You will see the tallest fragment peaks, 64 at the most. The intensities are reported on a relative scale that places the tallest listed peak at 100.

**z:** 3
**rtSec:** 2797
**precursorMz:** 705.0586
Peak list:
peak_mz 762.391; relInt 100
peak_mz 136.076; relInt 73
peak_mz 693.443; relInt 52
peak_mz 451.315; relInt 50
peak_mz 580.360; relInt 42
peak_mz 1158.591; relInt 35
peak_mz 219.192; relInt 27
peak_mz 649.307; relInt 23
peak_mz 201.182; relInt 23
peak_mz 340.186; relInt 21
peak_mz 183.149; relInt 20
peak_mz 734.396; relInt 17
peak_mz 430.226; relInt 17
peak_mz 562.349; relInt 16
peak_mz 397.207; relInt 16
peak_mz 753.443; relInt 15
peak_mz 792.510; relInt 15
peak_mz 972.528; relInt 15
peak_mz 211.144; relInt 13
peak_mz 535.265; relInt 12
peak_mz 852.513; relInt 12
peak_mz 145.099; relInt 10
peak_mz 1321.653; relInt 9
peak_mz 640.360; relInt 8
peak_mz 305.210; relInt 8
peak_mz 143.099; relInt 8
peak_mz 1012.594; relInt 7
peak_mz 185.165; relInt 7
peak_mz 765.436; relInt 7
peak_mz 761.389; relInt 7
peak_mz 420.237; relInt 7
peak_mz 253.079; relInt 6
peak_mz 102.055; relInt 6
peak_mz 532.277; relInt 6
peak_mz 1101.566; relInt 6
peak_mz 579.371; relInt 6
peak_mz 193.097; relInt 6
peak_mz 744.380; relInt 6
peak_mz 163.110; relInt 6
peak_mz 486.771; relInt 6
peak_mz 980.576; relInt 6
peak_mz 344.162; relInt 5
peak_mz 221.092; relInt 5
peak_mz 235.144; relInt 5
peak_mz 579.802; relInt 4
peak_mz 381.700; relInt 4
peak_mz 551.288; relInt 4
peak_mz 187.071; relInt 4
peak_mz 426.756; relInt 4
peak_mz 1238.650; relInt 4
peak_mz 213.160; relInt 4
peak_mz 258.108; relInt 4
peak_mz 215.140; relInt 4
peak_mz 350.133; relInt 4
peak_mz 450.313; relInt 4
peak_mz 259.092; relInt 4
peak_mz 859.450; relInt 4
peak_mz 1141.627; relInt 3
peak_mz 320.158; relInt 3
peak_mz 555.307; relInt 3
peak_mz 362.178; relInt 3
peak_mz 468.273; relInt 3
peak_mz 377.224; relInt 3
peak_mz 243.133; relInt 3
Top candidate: (itraq8)-DDGGLPIEGYVIEK(itraq8)
Confidence in the match: 0.99
Competing matches: none found
PTMs: an iTRAQ 8-plex tag on the N-terminus and an iTRAQ 8-plex tag on K14 | Elemental formula: C81[13C]14H153N21[15N]2O30 | Intensity explained: 73% | Species: Penaeus vannamei | Precursor neutral mass: 2112.154 Da
Peaks accounted for:
762.391	b5
136.076	imm Y
693.443	y3
451.315	y1
580.360	y2
1158.591	b9
649.307	b4
340.186	int(PIE)
183.149	int(LP-CO)
734.396	a5
562.349	y2-H2O
397.207	int(PIEG)
792.510	y4
972.528	b7
211.144	int(LP)
535.265	b2
1321.653	b10
305.210	intact tag
1012.594	y6
185.165	int(VI-CO)
420.237	b1
102.055	imm E
1101.566	b8
193.097	int(GY-CO)
744.380	b5-H2O
221.092	int(GY)
187.071	int(EG)
213.160	int(VI)
215.140	int(IE-CO)
350.133	int(EGY)
859.450	b6
1141.627	y7
320.158	int(GYV)
243.133	int(IE)

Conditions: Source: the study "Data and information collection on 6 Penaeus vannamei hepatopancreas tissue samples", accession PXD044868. The sample originates from Penaeus vannamei. Recorded for this sample: material: hepatopancreas; treatment: white spot syndrome virus infection; time: 12 h post infection. Digestion enzyme: trypsin. The peptides were measured on Q Exactive HF.